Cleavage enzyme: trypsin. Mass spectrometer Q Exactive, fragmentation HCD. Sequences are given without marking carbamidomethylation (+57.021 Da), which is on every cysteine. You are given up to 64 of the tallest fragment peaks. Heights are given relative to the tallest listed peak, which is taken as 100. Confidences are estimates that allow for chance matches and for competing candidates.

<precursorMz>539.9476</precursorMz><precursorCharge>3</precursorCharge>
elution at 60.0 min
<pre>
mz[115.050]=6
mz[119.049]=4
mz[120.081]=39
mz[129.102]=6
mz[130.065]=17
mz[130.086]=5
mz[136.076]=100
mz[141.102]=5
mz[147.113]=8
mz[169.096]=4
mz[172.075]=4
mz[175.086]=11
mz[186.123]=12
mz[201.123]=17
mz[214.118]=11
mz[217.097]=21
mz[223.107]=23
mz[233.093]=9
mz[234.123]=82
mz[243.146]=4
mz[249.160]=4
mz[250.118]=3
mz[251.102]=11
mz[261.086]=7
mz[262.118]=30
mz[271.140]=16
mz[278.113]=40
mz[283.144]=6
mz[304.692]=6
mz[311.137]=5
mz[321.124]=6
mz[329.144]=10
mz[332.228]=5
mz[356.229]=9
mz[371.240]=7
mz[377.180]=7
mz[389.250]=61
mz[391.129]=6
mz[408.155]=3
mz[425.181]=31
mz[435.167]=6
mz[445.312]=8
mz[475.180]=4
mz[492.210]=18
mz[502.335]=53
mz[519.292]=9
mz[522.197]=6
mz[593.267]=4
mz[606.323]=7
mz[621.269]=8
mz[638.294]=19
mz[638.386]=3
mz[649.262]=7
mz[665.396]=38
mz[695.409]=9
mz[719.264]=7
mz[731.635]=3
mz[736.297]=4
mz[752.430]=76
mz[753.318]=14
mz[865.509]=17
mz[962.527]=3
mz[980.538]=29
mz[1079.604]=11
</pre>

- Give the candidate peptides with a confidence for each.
  1) NFYNVDISYLK(+114.04)K | 0.99

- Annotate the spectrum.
  136.076,Y immonium
234.123,a2
752.430,y5
389.250,y2
502.335,y3
278.113,internal YN
120.081,F immonium
665.396,y4
425.181,b3
262.118,b2
980.538,y7
223.107,internal SY-CO
638.294,b5
492.210,internal YNVD
201.123,internal IS
865.509,y6
753.318,b6
186.123,internal NV-CO
214.118,internal NV
1079.604,y8
251.102,internal SY
329.144,internal NVD
356.229,internal LK(+114.04)
519.292,internal YLK(+114.04)
233.093,internal SY-H2O
621.269,b5-NH3
147.113,y1
371.240,y2-H2O
606.323,internal SYLK(+114.04)
377.180,internal YNV
129.102,y1-H2O
522.197,b4-NH3
283.144,internal FY-CO
130.086,y1-NH3
311.137,internal FY
736.297,b6-NH3
408.155,b3-NH3
250.118,internal YN-CO
962.527,y7-H2O

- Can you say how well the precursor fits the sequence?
  Using the theoretical m/z of 539.9472, one obtains an error of +0.7 ppm.

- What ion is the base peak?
  The m/z 136.076 peak is Y immonium, meaning the immonium ion of tyrosine.

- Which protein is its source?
  Cathepsin B (Ctsb, P10605), residues 46 to 57.

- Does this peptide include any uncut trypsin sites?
  No missed sites.